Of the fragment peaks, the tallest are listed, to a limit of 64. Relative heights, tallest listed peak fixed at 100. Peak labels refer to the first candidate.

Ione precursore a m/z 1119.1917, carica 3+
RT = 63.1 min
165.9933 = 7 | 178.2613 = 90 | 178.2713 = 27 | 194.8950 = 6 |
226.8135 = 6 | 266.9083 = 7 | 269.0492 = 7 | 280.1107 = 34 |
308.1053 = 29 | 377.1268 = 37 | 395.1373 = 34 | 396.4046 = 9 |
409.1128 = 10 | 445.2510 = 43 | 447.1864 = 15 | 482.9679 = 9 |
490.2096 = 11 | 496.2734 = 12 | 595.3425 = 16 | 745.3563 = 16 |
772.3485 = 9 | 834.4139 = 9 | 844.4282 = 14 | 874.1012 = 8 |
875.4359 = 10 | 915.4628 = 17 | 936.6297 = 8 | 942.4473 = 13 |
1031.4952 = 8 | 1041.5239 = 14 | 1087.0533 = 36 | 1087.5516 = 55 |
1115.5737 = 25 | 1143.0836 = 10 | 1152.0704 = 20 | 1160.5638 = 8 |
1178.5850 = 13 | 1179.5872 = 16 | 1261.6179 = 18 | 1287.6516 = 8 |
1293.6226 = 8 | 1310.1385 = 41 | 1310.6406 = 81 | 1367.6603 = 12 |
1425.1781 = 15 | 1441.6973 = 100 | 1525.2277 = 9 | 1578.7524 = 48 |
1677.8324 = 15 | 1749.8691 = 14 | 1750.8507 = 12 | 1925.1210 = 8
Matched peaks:
445.2510,y4
745.3563,y8
844.4282,y9 +V
915.4628,y10 +A
1115.5737,y12 +TV
1441.6973,y16
1578.7524,y17 +H
1677.8324,y18 +V
1087.0533,y23 2+
1261.6179,y26 2+ +GYE
1310.1385,y27 2+ +P
308.1053,b2 +C(cam)F
395.1373,b3 +S
377.1268,b3-H2O
490.2096,b4-H2O
280.1107,a2
447.1864,int(PGYE)
496.2734,int(PEVVA)
595.3425,int(PEVVAV)
1087.5516,y23 2+ isotope
1310.6406,y27 2+ isotope
Rank 1: C(cam)FSIDNPGYEPEVVAVHPGGDTVAVGGADGNVR - 0.90
Precursor error: -1.3 ppm; Matched intensity: 63%; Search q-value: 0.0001; Protein match: WD repeat-containing protein 1 (WDR1, A0A096NZF1); Neutral mass: 3354.553 Da

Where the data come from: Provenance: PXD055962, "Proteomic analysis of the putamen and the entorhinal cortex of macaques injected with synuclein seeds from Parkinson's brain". Sample conditions: organism: Papio (baboon). Digestion enzyme: trypsin. Setup: Orbitrap Fusion Lumos, HCD.